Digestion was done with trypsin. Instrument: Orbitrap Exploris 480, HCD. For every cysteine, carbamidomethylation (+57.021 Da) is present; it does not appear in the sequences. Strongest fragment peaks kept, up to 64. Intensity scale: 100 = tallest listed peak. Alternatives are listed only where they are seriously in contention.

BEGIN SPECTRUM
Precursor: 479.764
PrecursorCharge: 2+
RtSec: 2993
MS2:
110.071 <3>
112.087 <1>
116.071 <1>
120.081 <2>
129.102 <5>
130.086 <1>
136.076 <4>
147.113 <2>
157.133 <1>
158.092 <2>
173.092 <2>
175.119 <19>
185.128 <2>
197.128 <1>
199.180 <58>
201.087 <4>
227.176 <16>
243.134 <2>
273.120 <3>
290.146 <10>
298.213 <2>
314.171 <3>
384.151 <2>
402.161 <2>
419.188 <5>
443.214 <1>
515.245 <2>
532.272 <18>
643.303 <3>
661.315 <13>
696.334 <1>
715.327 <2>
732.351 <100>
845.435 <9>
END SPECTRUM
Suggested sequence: LIAEIEDR
Conf.: 99%
Intensity explained: 93%
Bonds covered: 7 of 7
Precursor neutral mass: 957.513 Da
Residues the ladder does not order: none
Fragment annotation: 112.087 [R-NH3 immonium], 157.133 [internal IA-CO], 158.092 [y1-NH3], 173.092 [internal AE-CO], 175.119 [y1], 185.128 [internal IA], 199.180 [a2], 201.087 [internal AE], 227.176 [b2], 243.134 [internal EI], 273.120 [y2-NH3], 290.146 [y2], 298.213 [b3], 314.171 [internal IAE], 402.161 [y3-NH3], 419.188 [y3], 443.214 [internal AEIE], 515.245 [y4-NH3], 532.272 [y4], 643.303 [y5-H2O], 661.315 [y5], 715.327 [y6-NH3], 732.351 [y6], 845.435 [y7]